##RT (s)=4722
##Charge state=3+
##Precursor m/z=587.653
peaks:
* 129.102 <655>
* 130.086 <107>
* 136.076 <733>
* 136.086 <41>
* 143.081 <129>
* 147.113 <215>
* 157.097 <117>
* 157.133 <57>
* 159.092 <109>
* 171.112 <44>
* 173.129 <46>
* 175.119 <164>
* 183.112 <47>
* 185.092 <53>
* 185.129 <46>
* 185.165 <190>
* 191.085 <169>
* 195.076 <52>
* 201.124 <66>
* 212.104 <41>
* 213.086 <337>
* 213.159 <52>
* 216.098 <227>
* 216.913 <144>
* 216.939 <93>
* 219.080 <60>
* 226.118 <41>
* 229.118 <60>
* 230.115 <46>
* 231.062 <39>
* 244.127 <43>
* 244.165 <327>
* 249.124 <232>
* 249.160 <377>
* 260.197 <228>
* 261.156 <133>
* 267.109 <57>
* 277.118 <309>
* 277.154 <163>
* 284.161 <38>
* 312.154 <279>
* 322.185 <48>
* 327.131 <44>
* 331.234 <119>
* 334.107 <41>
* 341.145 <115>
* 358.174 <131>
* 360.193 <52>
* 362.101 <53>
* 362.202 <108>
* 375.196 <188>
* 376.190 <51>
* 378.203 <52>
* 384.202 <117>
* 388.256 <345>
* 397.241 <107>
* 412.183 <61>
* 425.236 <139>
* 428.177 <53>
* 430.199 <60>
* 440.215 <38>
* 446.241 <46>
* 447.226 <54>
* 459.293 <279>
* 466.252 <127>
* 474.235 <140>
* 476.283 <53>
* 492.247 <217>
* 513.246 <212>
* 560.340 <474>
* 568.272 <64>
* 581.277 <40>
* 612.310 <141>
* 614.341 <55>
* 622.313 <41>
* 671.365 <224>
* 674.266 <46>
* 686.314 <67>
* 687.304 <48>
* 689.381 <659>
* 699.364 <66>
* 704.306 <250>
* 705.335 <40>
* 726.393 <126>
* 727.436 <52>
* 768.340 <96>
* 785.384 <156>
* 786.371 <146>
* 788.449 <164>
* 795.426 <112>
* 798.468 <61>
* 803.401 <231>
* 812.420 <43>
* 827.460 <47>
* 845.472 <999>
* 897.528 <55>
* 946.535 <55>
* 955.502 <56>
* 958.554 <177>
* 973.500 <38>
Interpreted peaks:
y1-H2O: 129.102
y1-NH3: 130.086
imm Y: 136.076
y1: 147.113
internal GV: 157.097
internal AL-CO: 157.133
internal IG: 171.112
internal PD-CO: 185.092
internal AL: 185.129
internal VI-CO: 185.165
internal VE-CO: 201.124
internal NP: 212.104
internal PD: 213.086
internal VI: 213.159
internal TN: 216.098
internal VE: 229.118
internal TAG: 230.115
a2: 249.160
y2: 260.197
b2: 277.154
internal PDV: 312.154
internal NPD: 327.131
y3: 331.234
b3-H2O: 360.193
b3: 378.203
y4: 388.256
internal TNPD: 428.177
y5: 459.293
b4-H2O: 474.235
b4: 492.247
y6: 560.340
y7-H2O: 671.365
b6-H2O: 686.314
b6-NH3: 687.304
y7: 689.381
b7-H2O: 785.384
b7-NH3: 786.371
y8: 788.449
b7: 803.401
y9-H2O: 827.460
y9: 845.472
y10: 958.554
b9: 973.500
What it could be:
1. LYTNPDVIGVETAGALK: 99%
PTMs: none | Theoretical neutral mass: 1759.9356 Da | Explained intensity: 62% | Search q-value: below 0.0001 | Protein match: Glycerol-3-phosphate dehydrogenase [NAD(P)+] (gpsA, Q93D83) | Position in protein: 178-194 | Organism: Streptococcus mutans | Observed mass: 1759.937 Da | Residues whose order the peaks leave open: L1-Y2, P5-V7
Likely co-fragmented peptide: FEVAIAALDPK/2 at m/z 587.33, with y2 244.165, b2 277.118, b3 376.190, b4 447.226, y7 727.436, y8 798.468

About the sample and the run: The biological source of the sample is Streptococcus mutans serotype C. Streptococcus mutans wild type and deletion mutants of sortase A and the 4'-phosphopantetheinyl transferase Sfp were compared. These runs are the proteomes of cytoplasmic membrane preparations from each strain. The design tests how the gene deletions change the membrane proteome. Conditions of this sample: material: cytoplasmic membrane; medium: Terleckyj defined medium; genotype: srtA deletion. Peptides were generated by digestion with trypsin. The data come from Q Exactive HF.